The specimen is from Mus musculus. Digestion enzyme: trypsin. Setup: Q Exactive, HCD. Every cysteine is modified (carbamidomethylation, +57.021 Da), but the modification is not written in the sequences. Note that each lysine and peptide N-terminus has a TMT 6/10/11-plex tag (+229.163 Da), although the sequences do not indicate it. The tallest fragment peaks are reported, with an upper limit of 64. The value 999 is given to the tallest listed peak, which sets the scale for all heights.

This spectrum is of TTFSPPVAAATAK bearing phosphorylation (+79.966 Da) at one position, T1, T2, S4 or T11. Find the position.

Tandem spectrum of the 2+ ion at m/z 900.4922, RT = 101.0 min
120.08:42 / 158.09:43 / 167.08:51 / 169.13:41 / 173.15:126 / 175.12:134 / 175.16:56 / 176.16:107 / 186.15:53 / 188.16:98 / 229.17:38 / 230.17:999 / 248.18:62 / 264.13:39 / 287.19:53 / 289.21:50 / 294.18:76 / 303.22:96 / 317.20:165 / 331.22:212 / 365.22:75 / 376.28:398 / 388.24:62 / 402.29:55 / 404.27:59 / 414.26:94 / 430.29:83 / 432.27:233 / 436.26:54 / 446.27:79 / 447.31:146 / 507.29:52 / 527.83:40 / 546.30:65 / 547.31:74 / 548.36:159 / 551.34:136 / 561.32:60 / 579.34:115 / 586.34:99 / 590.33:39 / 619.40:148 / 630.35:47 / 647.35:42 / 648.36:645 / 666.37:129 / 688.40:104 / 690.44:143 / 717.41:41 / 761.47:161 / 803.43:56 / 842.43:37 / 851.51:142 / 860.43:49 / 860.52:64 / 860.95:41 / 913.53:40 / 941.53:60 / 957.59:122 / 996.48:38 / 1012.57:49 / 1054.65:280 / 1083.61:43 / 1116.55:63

The modification lies on S4, hence TTFS[+79.9663]PPVAAATAK. The evidence from b2 at 432.27 and b3 at 579.34 fits S4 and not T2. It is S4, and not T1, that fits b1 at 331.22, b2 at 432.27 and b3 at 579.34. The signal assigned to y3 at 548.36, y6 at 761.47 and y9 at 1054.65 is compatible with S4 and not with T11.

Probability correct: 99%
Peaks accounted for: {"y1": 376.28, "y2": 447.31, "y3": 548.36, "y4": 619.40, "y5": 690.44, "y6": 761.47, "y8": 957.59, "y9": 1054.65, "y9++": 527.83, "b1": 331.22, "b2": 432.27, "b3": 579.34, "y2-NH3": 430.29, "b2-H2O": 414.26, "b3-H2O": 561.32, "b4-H3PO4": 648.36, "b7-H3PO4": 941.53, "b8-H3PO4": 1012.57, "b9-H3PO4": 1083.61, "a1": 303.22, "a2": 404.27, "a3": 551.34, "prec-H3PO4++": 851.51, "int(PPV)": 294.18, "int(PPVA)": 365.22, "int(PPVAA)": 436.26, "int(PPVAAA)": 507.29, "immonium F": 120.08, "whole tag": 230.17}